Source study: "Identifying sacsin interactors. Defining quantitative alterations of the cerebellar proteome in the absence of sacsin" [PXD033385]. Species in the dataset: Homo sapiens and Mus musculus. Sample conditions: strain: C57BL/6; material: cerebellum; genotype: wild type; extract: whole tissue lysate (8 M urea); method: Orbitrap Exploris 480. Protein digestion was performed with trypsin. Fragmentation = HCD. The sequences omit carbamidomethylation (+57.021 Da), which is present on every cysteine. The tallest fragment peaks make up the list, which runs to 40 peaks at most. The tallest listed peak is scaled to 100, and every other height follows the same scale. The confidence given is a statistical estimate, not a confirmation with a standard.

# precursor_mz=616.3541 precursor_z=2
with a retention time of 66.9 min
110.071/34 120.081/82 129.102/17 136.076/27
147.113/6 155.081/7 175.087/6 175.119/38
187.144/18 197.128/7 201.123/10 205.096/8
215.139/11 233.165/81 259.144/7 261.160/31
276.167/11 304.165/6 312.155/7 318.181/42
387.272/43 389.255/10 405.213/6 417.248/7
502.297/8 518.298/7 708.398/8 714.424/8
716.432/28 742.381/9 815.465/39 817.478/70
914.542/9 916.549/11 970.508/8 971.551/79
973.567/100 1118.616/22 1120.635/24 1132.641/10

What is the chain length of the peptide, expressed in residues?
Residue count: 11.

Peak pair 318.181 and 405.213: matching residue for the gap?
The two peaks differ by 87.032; this matches serine (S), residue mass 87.032.

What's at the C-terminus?
Lysine, symbol K.

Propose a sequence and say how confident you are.
ILRHGHISGNK, probability 99%

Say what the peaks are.
110.07 imm. H; 129.10 y1-H2O; 147.11 y1; 261.16 y2; 318.18 y3; 405.21 y4; 518.30 y5; 714.42 b6; 914.54 b8; 971.55 b9; 1118.62 y10

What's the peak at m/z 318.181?
The signal at m/z 318.181 is annotated y3: the last 3 residues (GNK), charge 1+.

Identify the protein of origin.
Isoform F of Constitutive coactivator of PPAR-gamma-like protein 1 (FAM120A, Q9NZB2-6, Homo sapiens), residues 497 to 507.